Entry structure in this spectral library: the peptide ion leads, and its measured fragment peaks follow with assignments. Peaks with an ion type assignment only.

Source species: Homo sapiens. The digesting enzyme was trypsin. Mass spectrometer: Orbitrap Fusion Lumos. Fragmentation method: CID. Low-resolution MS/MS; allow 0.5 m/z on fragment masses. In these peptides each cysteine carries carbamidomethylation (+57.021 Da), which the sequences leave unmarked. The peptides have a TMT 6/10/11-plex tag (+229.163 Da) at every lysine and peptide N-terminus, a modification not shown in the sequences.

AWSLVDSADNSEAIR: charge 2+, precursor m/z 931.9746
> 301.2;8 "b1"
> 487.2;11 "b2"
> 574.4;24 "b3"
> 659.3;8 "a4"
> 669.3;9 "b4-H2O"
> 687.4;25 "b4"
> 688.4;6 "b4 M+1"
> 689.3;81 "y6"
> 786.5;19 "b5"
> 804.5;10 "y7"
> 875.4;8 "y8"
> 901.5;100 "b6"
> 902.6;11 "b6 M+1"
> 923.2;21 "parent-H2O 2+"
> 962.5;90 "y9"
> 963.5;7 "y9 M+1"
> 988.6;9 "b7"
> 1077.5;32 "y10"
> 1174.6;60 "b9"
> 1176.5;23 "y11"
> 1288.6;6 "b10"
> 1289.6;13 "y12"
> 1376.7;25 "y13"
> 1504.7;11 "b12"
> 1562.7;15 "y14"
> 1575.7;6 "b13"
> 1688.7;11 "b14"
ID confidence: confident